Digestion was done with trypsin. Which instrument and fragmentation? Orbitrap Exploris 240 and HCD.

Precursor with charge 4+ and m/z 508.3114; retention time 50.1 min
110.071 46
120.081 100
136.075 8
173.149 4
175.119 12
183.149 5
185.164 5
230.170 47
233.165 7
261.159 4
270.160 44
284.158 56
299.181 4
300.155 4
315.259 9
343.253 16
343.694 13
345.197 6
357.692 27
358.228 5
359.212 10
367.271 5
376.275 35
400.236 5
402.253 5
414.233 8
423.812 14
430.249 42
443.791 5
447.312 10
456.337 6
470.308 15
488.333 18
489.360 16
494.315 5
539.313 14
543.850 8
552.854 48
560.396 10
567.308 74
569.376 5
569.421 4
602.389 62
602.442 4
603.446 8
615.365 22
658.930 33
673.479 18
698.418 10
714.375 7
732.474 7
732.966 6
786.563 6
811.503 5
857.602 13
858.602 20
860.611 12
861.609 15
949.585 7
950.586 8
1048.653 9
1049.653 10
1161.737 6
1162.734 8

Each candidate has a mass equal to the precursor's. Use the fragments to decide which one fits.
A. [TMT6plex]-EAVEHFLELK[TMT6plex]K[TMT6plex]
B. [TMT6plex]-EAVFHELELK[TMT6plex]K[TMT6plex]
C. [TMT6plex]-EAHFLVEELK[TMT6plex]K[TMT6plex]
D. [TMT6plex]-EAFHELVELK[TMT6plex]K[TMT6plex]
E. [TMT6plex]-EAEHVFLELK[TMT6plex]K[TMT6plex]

C, namely [TMT6plex]-EAHFLVEELK[TMT6plex]K[TMT6plex]. Per candidate, the matched b and y ions number 6 for A, 6 for B, 14 for C, 9 for D and 6 for E.

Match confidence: 99%
Peak labels:
H immonium	110.071
F immonium	120.081
intact tag	230.170
FL-CO internal	233.165
FL internal	261.159
b_3^2	284.158
b_4^2	357.692
b_1	359.212
y_2^2	367.271
y_1	376.275
a_2	402.253
b_5^2	414.233
y_3^2	423.812
b_2	430.249
y_4^2	488.333
a_3	539.313
y_5-H2O^2	543.850
y_5^2	552.854
b_3	567.308
y_6^2	602.389
y_7^2	658.930
b_4	714.375